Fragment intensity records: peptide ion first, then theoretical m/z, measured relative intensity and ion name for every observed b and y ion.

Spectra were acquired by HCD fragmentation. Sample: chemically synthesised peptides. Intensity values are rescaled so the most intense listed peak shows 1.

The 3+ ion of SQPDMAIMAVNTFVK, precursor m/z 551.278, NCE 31
	147.1128 0.33 "y1+"
	197.1284 0.18 "y3++"
	216.0979 1.00 "b2+"
	246.1812 0.20 "y2+"
	393.2496 0.05 "y3+"
	494.2973 0.03 "y4+"
	559.2181 0.11 "b5+"
	608.3402 0.49 "y5+"
	630.2552 0.40 "b6+"
	707.4086 0.57 "y6+"
	743.3392 0.17 "b7+"
	778.4457 0.64 "y7+"
	874.3798 0.07 "b8+"
	909.4863 0.60 "y8+"
	1022.5703 0.07 "y9+"

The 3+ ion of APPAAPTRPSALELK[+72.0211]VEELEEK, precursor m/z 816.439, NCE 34
	147.1128 0.09 "y1+"
	169.0972 0.47 "b2+"
	266.1499 0.11 "b3+"
	276.1554 0.15 "y2+"
	337.1870 0.14 "b4+"
	405.1980 0.09 "y3+"
	408.2242 0.09 "b5+"
	430.2429 0.02 "b9++"
	518.2820 0.12 "y4+"
	538.2795 0.01 "y8++"
	594.8215 0.03 "y9++"
	630.3408 0.01 "b13++"
	647.3246 0.10 "y5+"
	686.8828 0.01 "b14++"
	776.3672 0.16 "y6+"
	875.4357 0.18 "y7+"
	965.5176 0.02 "b18++"
	972.0202 0.01 "y16++"
	1020.5466 0.32 "y17++"
	1022.0597 0.08 "b19++"
	1056.0652 0.14 "y18++"
	1075.5518 0.09 "y8+"
	1091.5837 0.27 "y19++"
	1140.1101 1.00 "y20++"
	1188.6359 0.10 "y9+"
	1188.6365 0.10 "y21++"
	1317.6783 0.02 "y10+"
	1685.8844 0.03 "y14+"

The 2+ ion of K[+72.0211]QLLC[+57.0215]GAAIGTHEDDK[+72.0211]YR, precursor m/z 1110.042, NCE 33
	175.1190 0.20 "y1+"
	329.1819 0.96 "b2+"
	338.1823 0.06 "y2+"
	442.2660 0.88 "b3+"
	538.2984 0.47 "y3+"
	555.3501 0.11 "b4+"
	653.3253 0.37 "y4+"
	768.3522 0.23 "y5+"
	897.3948 0.17 "y6+"
	1034.4537 0.21 "y7+"
	1135.5015 0.20 "y8+"
	1192.5229 1.00 "y9+"
	1305.6069 0.43 "y10+"
	1376.6440 0.39 "y11+"
	1447.6812 0.17 "y12+"
	1504.7026 0.61 "y13+"

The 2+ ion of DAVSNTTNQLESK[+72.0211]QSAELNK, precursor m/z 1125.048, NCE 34
	147.1128 0.30 "y1+"
	187.0713 0.65 "b2+"
	261.1557 0.88 "y2+"
	286.1397 0.37 "b3+"
	374.2398 0.64 "y3+"
	503.2824 0.56 "y4+"
	574.3195 0.45 "y5+"
	588.2624 0.23 "b6+"
	661.3515 0.93 "y6+"
	789.4101 0.48 "y7+"
	931.4116 0.20 "b9+"
	989.5262 0.39 "y8+"
	1076.5582 0.99 "y9+"
	1205.6008 1.00 "y10+"
	1318.6849 0.82 "y11+"
	1560.7864 0.30 "y13+"
	1661.8341 0.35 "y14+"
	1762.8817 0.19 "y15+"

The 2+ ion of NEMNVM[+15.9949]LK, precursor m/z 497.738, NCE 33
	147.1128 0.40 "y1+"
	244.0928 0.65 "b2+"
	260.1969 0.31 "y2+"
	310.6754 0.05 "y5++"
	375.1333 0.14 "b3+"
	407.2323 0.64 "y3+"
	506.3007 0.31 "y4+"
	588.2446 0.03 "b5+"
	620.3436 0.89 "y5+"
	751.3841 1.00 "y6+"
	880.4267 0.09 "y7+"

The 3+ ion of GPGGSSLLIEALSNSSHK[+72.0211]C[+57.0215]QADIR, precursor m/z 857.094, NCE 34
	155.0815 0.20 "b2+"
	175.1190 0.32 "y1+"
	212.1030 0.14 "b3+"
	269.1244 0.14 "b4+"
	288.2030 1.00 "y2+"
	356.1565 0.09 "b5+"
	403.2299 0.05 "y3+"
	474.2671 0.06 "y4+"
	556.2725 0.03 "b7+"
	602.3256 0.04 "y5+"
	669.3566 0.04 "b8+"
	911.4833 0.03 "b10+"
	1179.5895 0.06 "y21++"

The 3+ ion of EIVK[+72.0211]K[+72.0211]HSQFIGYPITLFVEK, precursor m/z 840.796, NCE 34
	147.1128 0.08 "y1+"
	243.1339 0.27 "b2+"
	276.1554 0.14 "y2+"
	342.2024 0.03 "b3+"
	375.2238 0.13 "y3+"
	473.7840 0.20 "y8++"
	522.2922 0.33 "y4+"
	542.3184 0.03 "b4+"
	547.7957 0.06 "b8++"
	555.3157 0.01 "y9++"
	621.3299 0.05 "b9++"
	635.3763 0.15 "y5+"
	706.3826 0.01 "b11++"
	736.4240 0.47 "y6+"
	742.4345 0.04 "b5+"
	849.5081 0.16 "y7+"
	879.4935 0.06 "b6+"
	889.9774 0.03 "y15++"
	946.5608 1.00 "y8+"
	966.5255 0.05 "b7+"
	990.0355 0.03 "y16++"
	1090.0935 0.03 "y17++"
	1094.5841 0.15 "b8+"
	1109.6241 0.09 "y9+"
	1139.6277 0.05 "y18++"
	1166.6456 0.42 "y10+"
	1241.6525 0.16 "b9+"
	1279.7296 0.09 "y11+"
	1354.7366 0.05 "b10+"
	1411.7579 0.08 "b11+"
	1426.7981 0.04 "y12+"
	1574.8213 0.04 "b12+"
	1641.8887 0.03 "y14+"

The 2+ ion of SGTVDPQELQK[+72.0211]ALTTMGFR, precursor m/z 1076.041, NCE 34
	145.0608 0.03 "b2+"
	175.1190 0.22 "y1+"
	246.1084 0.49 "b3+"
	322.1874 0.05 "y2+"
	345.1768 0.05 "b4+"
	379.2088 0.29 "y3+"
	460.2038 0.15 "b5+"
	510.2493 0.24 "y4+"
	557.2566 0.01 "b6+"
	611.2970 0.34 "y5+"
	685.3151 0.06 "b7+"
	712.3447 0.64 "y6+"
	814.3577 0.12 "b8+"
	825.4287 0.57 "y7+"
	846.4429 0.22 "y14++"
	896.4658 1.00 "y8+"
	927.4418 0.06 "b9+"
	1055.5004 0.03 "b10+"
	1096.5819 0.85 "y9+"
	1224.6405 0.90 "y10+"
	1255.6165 0.02 "b11+"
	1326.6536 0.01 "b12+"
	1337.7246 0.80 "y11+"
	1466.7672 0.59 "y12+"
	1594.8258 0.15 "y13+"
	1691.8785 0.97 "y14+"
	1806.9055 0.17 "y15+"

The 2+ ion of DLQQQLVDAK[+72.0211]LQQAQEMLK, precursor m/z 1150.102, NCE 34
	147.1128 0.41 "y1+"
	229.1183 0.39 "b2+"
	260.1969 0.26 "y2+"
	357.1768 0.70 "b3+"
	391.2374 0.26 "y3+"
	485.2354 0.48 "b4+"
	520.2800 0.28 "y4+"
	613.2940 0.51 "b5+"
	648.3385 0.29 "y5+"
	719.3756 0.60 "y6+"
	726.3781 0.50 "b6+"
	825.4465 0.13 "b7+"
	847.4342 0.41 "y7+"
	975.4928 0.44 "y8+"
	1011.5106 0.09 "b9+"
	1088.5769 0.68 "y9+"
	1211.6266 0.06 "b10+"
	1288.6930 0.50 "y10+"
	1359.7301 0.41 "y11+"
	1474.7570 1.00 "y12+"
	1573.8254 0.71 "y13+"
	1686.9094 0.37 "y14+"

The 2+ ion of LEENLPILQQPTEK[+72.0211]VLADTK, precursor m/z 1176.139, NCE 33
	147.1128 0.18 "y1+"
	243.1339 0.61 "b2+"
	248.1605 0.47 "y2+"
	363.1874 0.26 "y3+"
	372.1765 0.23 "b3+"
	434.2245 0.34 "y4+"
	486.2195 0.68 "b4+"
	547.3086 0.46 "y5+"
	599.3035 0.52 "b5+"
	646.3770 0.24 "y6+"
	696.3563 0.06 "b6+"
	809.4404 0.13 "b7+"
	846.4931 0.16 "y7+"
	876.9907 0.08 "y15++"
	975.5357 0.06 "y8+"
	1173.6361 1.00 "y10+"
	1301.6947 0.15 "y11+"
	1429.7533 0.13 "y12+"
	1542.8374 0.13 "y13+"
	1752.9742 0.27 "y15+"